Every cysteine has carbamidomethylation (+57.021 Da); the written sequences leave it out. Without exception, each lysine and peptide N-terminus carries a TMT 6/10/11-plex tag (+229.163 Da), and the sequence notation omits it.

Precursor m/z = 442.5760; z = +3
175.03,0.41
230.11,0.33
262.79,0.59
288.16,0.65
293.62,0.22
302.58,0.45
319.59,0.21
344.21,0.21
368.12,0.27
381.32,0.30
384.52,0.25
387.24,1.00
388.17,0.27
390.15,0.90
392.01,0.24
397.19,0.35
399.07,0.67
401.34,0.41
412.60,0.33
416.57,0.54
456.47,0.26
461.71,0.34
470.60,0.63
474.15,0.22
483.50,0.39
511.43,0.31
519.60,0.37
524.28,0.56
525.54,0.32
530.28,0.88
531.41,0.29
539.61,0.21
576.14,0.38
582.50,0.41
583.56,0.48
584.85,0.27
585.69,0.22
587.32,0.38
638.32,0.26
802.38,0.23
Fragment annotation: 175.03 -> y1 +R | 288.16 -> y2 +L | 387.24 -> y3 +V | 524.28 -> y4 +H | 262.79 -> y4++ | 638.32 -> y5 +N | 319.59 -> y5++ | 399.07 -> y7++ +GT | 344.21 -> b1 +N | 530.28 -> b3 +GE | 587.32 -> b4 +G | 802.38 -> b6 +TN | 470.60 -> b7++ +H | 519.60 -> b8++ +V | 576.14 -> b9++ +L | 388.17 -> y3 iso1 | 531.41 -> b3 iso1
Ranked matches: {"NGEGTNHVLR": "99%"}
PTMs: only the fixed ones
Mass error: +0.8 ppm
Intensity explained: 50%
Bond coverage: 8 of 9
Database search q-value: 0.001
Source protein: Arginine biosynthesis bifunctional protein ArgJ, mitochondrial (PECAL_2P18060, A0A8J2SIR1)
Residues: 305-314
Precursor neutral mass: 1324.706 Da
Order not fixed by the main ion series: G2-E3

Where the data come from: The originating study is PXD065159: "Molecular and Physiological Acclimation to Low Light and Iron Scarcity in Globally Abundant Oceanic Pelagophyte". The sample under study is from Pelagomonas calceolata. Experimental condition: strain: CCMP1756; material: cells; medium: Aquil synthetic seawater; mixed conditions: iron replete, deplete and resupply at high and low light, day and night, plus pooled reference; fraction: 10. enzyme=trypsin. Setup: LTQ Orbitrap Velos, CID. MS2 resolution: low (0.5 m/z tolerance).